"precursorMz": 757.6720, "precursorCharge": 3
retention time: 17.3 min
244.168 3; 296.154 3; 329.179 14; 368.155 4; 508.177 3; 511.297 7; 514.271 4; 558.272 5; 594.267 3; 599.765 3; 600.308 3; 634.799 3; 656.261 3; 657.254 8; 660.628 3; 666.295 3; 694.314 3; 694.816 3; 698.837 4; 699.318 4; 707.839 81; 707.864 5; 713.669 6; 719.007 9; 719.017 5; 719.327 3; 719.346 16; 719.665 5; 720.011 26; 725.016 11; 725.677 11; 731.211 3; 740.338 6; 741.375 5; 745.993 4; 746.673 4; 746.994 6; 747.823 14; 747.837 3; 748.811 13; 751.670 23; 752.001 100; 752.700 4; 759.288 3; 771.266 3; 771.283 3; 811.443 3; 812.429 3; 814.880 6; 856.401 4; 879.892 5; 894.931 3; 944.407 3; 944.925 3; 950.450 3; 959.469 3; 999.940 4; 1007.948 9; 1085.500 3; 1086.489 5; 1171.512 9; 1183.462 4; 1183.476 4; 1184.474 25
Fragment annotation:
m/z 368.155: b3-NH3
m/z 511.297: y5
m/z 725.016: precursor-H3PO4^3
m/z 751.670: precursor-H2O^3
m/z 752.001: precursor-NH3^3
m/z 759.288: b13^2
m/z 811.443: y8
m/z 814.880: y15^2
m/z 894.931: y17-H3PO4^2
m/z 1007.948: y18^2
First choice: QQQEELEAEHGT[Phospho]GDKPAAPR [90%]
Mods: phosphorylation on T12; Calculated mass: 2269.9965 Da; Mass error: -1.0 ppm; Taxon: Homo sapiens; Measured neutral mass: 2269.994 Da

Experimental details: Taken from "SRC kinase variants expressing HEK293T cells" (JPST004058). The sample was taken from Homo sapiens. Recorded for this sample: strain: HEK293T; material: cell lysate; extract: TiO2 phosphopeptide enrichment. Protein digestion was performed with trypsin.